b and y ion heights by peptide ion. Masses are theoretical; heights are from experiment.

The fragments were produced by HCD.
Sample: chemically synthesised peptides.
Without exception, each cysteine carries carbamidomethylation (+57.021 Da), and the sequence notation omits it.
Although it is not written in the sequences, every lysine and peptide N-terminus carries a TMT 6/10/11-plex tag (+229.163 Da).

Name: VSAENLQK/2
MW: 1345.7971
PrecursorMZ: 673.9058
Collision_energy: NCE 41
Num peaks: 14
329.239 92 b1
376.276 100 y1
416.271 57 b2
487.308 53 b3
504.334 65 y2
616.350 71 b4
617.418 36 y3
730.393 80 b5
731.461 38 y4
843.477 40 b6
860.504 30 y5
931.541 33 y6
971.536 33 b7
1018.573 57 y7

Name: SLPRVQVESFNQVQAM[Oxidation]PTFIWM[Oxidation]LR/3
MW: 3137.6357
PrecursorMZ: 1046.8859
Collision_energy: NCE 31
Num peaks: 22
175.119 11 y1
430.286 11 b2
540.289 11 y8++
569.843 17 b8++
621.318 17 y4
686.893 11 b10++
734.402 11 y5
743.914 28 b11++
807.944 100 b12++
857.478 83 b13++
881.470 11 y6
921.507 83 b14++
957.026 61 b15++
1030.543 39 b16++
1079.571 78 y8
1138.678 6 b8
1226.606 11 y9
1259.670 6 b20++
1372.779 6 b10
1425.702 17 y11
1486.822 6 b11
1713.948 6 b13

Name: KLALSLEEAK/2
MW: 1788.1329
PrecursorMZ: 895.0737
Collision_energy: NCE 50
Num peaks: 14
376.276 28 y1
447.313 18 y2
486.336 5 b5++
576.355 6 y3
587.428 100 b1
700.512 42 b2
705.398 4 y4
771.549 33 b3
818.482 3 y5
884.633 12 b4
905.514 3 y6
971.665 11 b5
1084.749 2 b6
1213.792 3 b7

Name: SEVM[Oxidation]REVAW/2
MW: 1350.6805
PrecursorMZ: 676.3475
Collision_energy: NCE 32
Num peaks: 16
205.097 84 y1
276.134 80 y2
317.202 37 b1
375.203 4 y3
424.729 16 b5++
446.245 88 b2
489.250 43 b6++
538.784 45 b7++
545.313 100 b3
574.303 82 b8++
660.346 33 y5
692.349 27 b4
807.382 4 y6
906.450 14 y7
1035.493 10 y8
1147.598 8 b8

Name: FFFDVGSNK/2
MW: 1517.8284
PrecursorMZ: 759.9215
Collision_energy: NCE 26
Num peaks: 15
376.276 11 y1
377.239 40 b1
490.319 9 y2
524.307 26 b2
577.351 9 y3
634.372 37 y4
671.375 14 b3
733.441 83 y5
786.402 100 b4
848.468 23 y6
885.471 23 b5
942.492 6 b6
995.536 26 y7
1029.524 6 b7
1142.604 40 y8